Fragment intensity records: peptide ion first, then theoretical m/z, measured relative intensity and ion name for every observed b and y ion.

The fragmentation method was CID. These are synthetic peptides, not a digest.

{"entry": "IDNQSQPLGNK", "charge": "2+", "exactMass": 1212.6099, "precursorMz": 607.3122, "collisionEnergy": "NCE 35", "mz": [229.1183,261.1557,318.1772,343.1612,431.2613,436.2352,471.2198,493.2567,528.3140,550.7702,558.2518,656.3726,686.3104,743.4046,871.4632,896.4472,953.4687,985.5061,1067.5116,1100.5331], "intensity": [3,4,21,3,3,4,13,36,100,7,8,13,40,41,8,14,5,9,3,5], "ion": ["b2","y2","y3","b3","y4","y8 2+","b4","y9 2+","y5","y10 2+","b5","y6","b6","y7","y8","b8","b9","y9","b10","y10"]}

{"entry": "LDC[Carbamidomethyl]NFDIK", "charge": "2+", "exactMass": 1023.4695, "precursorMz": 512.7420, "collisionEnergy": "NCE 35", "mz": [147.1128,229.1183,260.1969,261.6497,375.2238,389.1489,398.6866,456.2000,503.1919,522.2922,636.3351,650.2603,765.2872,796.3658,878.3713,911.3928], "intensity": [4,26,46,5,11,11,28,9,35,9,18,6,59,100,13,30], "ion": ["y1","b2","y2","y4 2+","y3","b3","y6 2+","y7 2+","b4","y4","y5","b5","b6","y6","b7","y7"]}

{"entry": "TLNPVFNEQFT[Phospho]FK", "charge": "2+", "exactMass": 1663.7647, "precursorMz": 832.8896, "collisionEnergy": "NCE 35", "mz": [294.1812,329.1819,426.2347,475.1952,497.2075,525.3031,620.2759,622.2637,668.8023,672.3715,725.8238,750.3222,782.3658,786.4145,879.3648,915.4570,993.4077,1043.5156,1140.4762,1190.5841,1239.5446,1336.5973,1450.6403,1518.6665], "intensity": [4,5,2,6,2,6,8,8,27,6,100,5,5,7,6,3,16,3,21,3,6,50,5,2], "ion": ["y2","b3","b4","y3","y7 2+","b5","y9 2+","y4","y10 2+","b6","y11 2+","y5","y12 2+","b7","y6","b8","y7","b9","y8","b10","y9","y10","y11","b12"]}

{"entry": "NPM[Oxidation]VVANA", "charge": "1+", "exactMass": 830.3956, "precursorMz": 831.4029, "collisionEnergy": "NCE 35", "mz": [359.1384,374.2034,458.2068,473.2718,557.2752,620.3073,628.3123,717.3600,742.3552], "intensity": [11,2,48,4,85,16,100,26,80], "ion": ["b3","y4","b4","y5","b5","y6","b6","y7","b7"]}

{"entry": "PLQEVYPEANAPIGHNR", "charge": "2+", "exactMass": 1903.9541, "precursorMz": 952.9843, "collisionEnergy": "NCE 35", "mz": [339.2027,426.2208,468.2453,483.2422,539.7731,567.3137,588.2994,693.3791,730.3770,764.4162,827.4298,847.9159,878.4591,904.4579,1027.5095,1078.5388,1141.5524,1175.5916,1212.5895,1338.6549,1422.7263,1437.7234,1566.7660,1616.8068,1730.8496], "intensity": [8,1,11,5,4,14,2,18,23,7,2,6,7,2,3,4,3,100,7,45,2,7,3,2,1], "ion": ["b3","y3","b4","y4","y10 2+","b5","y11 2+","y6","b6","y7","b7","y15 2+","y8","y16 2+","b9","y10","b10","y11","b11","y12","b13","y13","y14","b15","b16"]}

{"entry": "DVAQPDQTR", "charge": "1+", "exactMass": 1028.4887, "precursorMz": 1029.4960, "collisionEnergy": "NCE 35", "mz": [404.2252,616.3049,744.3635,754.3366,815.4006,855.3843,914.4690], "intensity": [35,7,2,1,4,1,100], "ion": ["y3","y5","y6","b7","y7","b8","y8"]}

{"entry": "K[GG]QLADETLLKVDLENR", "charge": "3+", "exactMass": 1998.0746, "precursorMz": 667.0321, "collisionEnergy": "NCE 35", "mz": [242.6475,289.1619,335.6796,371.2037,418.2045,437.2431,484.2878,493.7851,507.2667,531.2885,550.3271,555.3250,600.8510,627.8563,646.3155,677.3904,722.8857,734.9039,745.3839,758.4043,791.4460,799.3945,814.9464,855.9673,873.4789,878.9756,900.4421,986.5629,1013.5262,1099.6470,1126.6102], "intensity": [2,10,3,7,3,6,10,5,1,19,3,4,10,2,21,3,11,6,38,39,2,6,100,9,18,6,5,8,8,2,10], "ion": ["b3 2+","y2","b5 2+","b2","y3","y7 2+","b3","y8 2+","b8 2+","y4","y9 2+","b4","y10 2+","b10 2+","y5","b11 2+","y12 2+","b12 2+","y6","y13 2+","b13 2+","b6","y14 2+","b14 2+","y7","y15 2+","b7","y8","b8","y9","b9"]}

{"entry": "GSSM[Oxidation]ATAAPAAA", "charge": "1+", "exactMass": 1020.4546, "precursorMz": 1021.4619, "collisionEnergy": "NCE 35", "mz": [329.1819,400.2191,551.2130,572.3038,622.2501,643.3409,693.2872,790.3763,861.3771,877.4084,932.4142], "intensity": [5,11,4,4,9,2,95,5,27,2,100], "ion": ["y4","y5","b6","y7","b7","y8","b8","y9","b10","y10","b11"]}

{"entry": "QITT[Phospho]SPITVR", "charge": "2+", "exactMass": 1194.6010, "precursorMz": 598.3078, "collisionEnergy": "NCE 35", "mz": [175.1190,242.1499,274.1874,293.1896,336.7056,343.1976,375.2350,427.2126,477.7364,488.3191,524.2116,534.2784,585.3719,611.2437,672.4039,708.2964,821.3804,853.4179,922.4282,954.4656,1021.4966,1067.5497], "intensity": [20,11,22,3,3,9,62,3,63,8,10,19,100,5,28,2,3,13,2,33,6,2], "ion": ["y1","b2","y2","y5 2+","y6 2+","b3","y3","y7 2+","y8 2+","y4","b4","y9 2+","y5","b5","y6","b6","b7","y7","b8","y8","b9","y9"]}

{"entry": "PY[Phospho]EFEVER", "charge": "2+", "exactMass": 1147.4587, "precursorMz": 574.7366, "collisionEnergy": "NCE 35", "mz": [175.1190,304.1616,341.0897,403.2299,470.1323,526.2103,532.2725,617.2007,679.3409,746.2433,808.3835,845.3117,974.3543,1051.4132], "intensity": [14,16,60,59,49,2,33,26,54,47,100,20,17,49], "ion": ["y1","y2","b2","y3","b3","y7 2+","y4","b4","y5","b5","y6","b6","b7","y7"]}